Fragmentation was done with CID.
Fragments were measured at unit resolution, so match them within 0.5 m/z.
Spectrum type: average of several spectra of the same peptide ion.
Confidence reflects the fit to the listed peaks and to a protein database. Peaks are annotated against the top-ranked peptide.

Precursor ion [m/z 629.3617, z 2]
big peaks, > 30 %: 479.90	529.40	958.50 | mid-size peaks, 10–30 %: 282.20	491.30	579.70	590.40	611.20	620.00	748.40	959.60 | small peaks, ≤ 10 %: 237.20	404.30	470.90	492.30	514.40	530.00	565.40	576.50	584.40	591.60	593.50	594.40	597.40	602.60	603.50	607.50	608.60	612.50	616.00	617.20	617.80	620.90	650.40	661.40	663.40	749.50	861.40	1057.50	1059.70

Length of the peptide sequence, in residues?
It contains 12 residues.

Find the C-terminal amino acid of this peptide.
Arginine, i.e. R.

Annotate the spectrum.
y3 (404.30); y4 (491.30); y5 (590.40); y6 (661.40); y7 (748.40); y8 (861.40); y9 (958.50); y9(2+) (479.90); y10 (1057.50); y10(2+) (529.40); y11(2+) (579.70); b6 (597.40); b3-H2O (282.20); b7-H2O (650.40); y5 isotope (591.60); y9 isotope (959.60)

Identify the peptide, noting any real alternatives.
VTVPISAVSTQR - 0.99

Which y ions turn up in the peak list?
y3, y4, y5, y6, y7, y8, y9, y10 and y11.